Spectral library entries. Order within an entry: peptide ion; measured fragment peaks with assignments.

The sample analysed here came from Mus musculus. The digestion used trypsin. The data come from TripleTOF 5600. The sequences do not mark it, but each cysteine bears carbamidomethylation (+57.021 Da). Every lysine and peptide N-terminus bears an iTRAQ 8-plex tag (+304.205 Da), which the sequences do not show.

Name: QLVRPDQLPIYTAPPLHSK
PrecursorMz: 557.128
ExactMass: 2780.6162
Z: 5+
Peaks
110.072 <56>(immonium H) 136.077 <51>(immonium Y) 139.087 <14> 141.097 <47> 143.102 <34> 145.103 <40>
147.109 <31> 153.109 <24> 159.104 <24> 160.088 <51> 161.110 <15> 162.094 <19>
163.113 <12> 171.060 <11> 183.148 <31> 201.183 <100> 203.185 <29> 205.191 <14>
217.133 <11> 219.193 <69> 221.195 <19> 223.204 <13> 247.109 <15> 305.210 <35>(intact tag)
323.224 <53> 349.231 <12> 362.225 <14> 362.239 <12> 376.251 <17> 418.291 <22>
420.241 <20> 433.275 <22>(b1) 440.280 <46> 451.318 <64>(y1) 461.295 <14> 518.316 <13>(y7-18^2)
520.287 <12> 522.352 <12> 527.317 <13>(y7^2) 538.346 <42>(y2) 546.357 <13>(b2) 581.344 <16>
612.322 <13> 627.877 <33>(b8^2) 675.413 <11>(y3) 676.403 <21>(b9^2) 679.397 <11> 709.401 <20>
709.427 <11> 837.447 <14> 885.550 <46>(y5) 916.553 <13> 941.607 <11> 982.598 <48>(y6)
982.604 <14> 1013.603 <77>(b6) 1029.621 <12> 1029.625 <22> 1113.663 <17>(a7) 1141.663 <68>(b7)
1226.750 <26> 1245.739 <11> 1255.732 <13> 1463.869 <13>
Chance of being right: 99%

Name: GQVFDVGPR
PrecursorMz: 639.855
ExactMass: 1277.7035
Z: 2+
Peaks
112.087 <2>(immonium R-17) 140.081 <2> 143.103 <5> 145.104 <4> 147.108 <3> 158.091 <2>(y1-17)
160.087 <2> 175.118 <5>(y1) 186.086 <3> 201.181 <13> 203.182 <5> 205.189 <2>
212.138 <2> 215.113 <2> 219.192 <7> 255.145 <12>(y2-17) 272.108 <3> 272.172 <3>(y2)
285.155 <2> 305.210 <2>(intact tag) 312.167 <15>(y3-17) 329.193 <7>(y3) 362.170 <2>(internal VFD) 362.233 <12>(b1)
411.234 <7>(y4-17) 428.261 <98>(y4) 462.295 <5>(a2) 490.287 <14>(b2) 508.251 <2> 543.289 <3>(y5)
561.365 <4>(a3) 589.359 <10>(b3) 690.354 <8>(y6) 736.419 <5>(b4) 736.446 <2> 789.424 <6>(y7)
851.451 <51>(b5) 917.460 <2> 917.497 <4> 950.523 <4>(b6) 957.476 <2> 974.506 <76>
976.515 <2> 1007.542 <4>(b7) 1058.507 <2> 1060.511 <11> 1060.545 <4> 1114.564 <2>
1114.609 <2> 1116.594 <4> 1118.600 <5> 1120.589 <2> 1130.579 <2> 1130.614 <2>
1132.587 <3> 1132.614 <6> 1134.563 <2> 1134.612 <13> 1135.639 <2> 1136.584 <2>
1136.613 <10> 1138.613 <5> 1261.678 <2> 1278.704 <100>(p)
Chance of being right: 99%

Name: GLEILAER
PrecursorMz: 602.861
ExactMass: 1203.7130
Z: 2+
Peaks
141.096 <3> 143.100 <3> 145.104 <3> 146.097 <4> 158.093 <5>(y1-17) 160.089 <7>
171.058 <3> 171.111 <3> 175.117 <22>(y1) 201.084 <3> 201.183 <9> 203.183 <4>
205.192 <4> 217.134 <5> 219.187 <3> 219.199 <3> 269.125 <3> 287.134 <3>(y2-17)
300.155 <5> 358.170 <4>(y3-17) 359.239 <4> 362.229 <11>(b1) 375.199 <3>(y3) 447.328 <3>(a2)
474.243 <5> 475.312 <5>(b2) 488.289 <3>(y4) 549.305 <4> 577.293 <6> 577.314 <5>
676.365 <5> 703.294 <3> 703.313 <4> 717.446 <9>(b4) 730.412 <4>(y6) 774.341 <7>
774.371 <3> 805.406 <12> 805.432 <4> 830.528 <5>(b5) 843.480 <4> 843.505 <4>(y7)
887.427 <3> 899.533 <4> 900.491 <11> 900.519 <66> 900.562 <9> 918.495 <4>
984.557 <3> 986.505 <4> 986.543 <7> 1030.622 <4>(b7) 1042.628 <3> 1044.641 <3>
1056.596 <7> 1058.585 <3> 1058.617 <9> 1060.613 <8> 1060.644 <3> 1062.613 <7>
1062.647 <3> 1064.622 <4> 1204.714 <100>(p) 1205.650 <3>
Chance of being right: 99%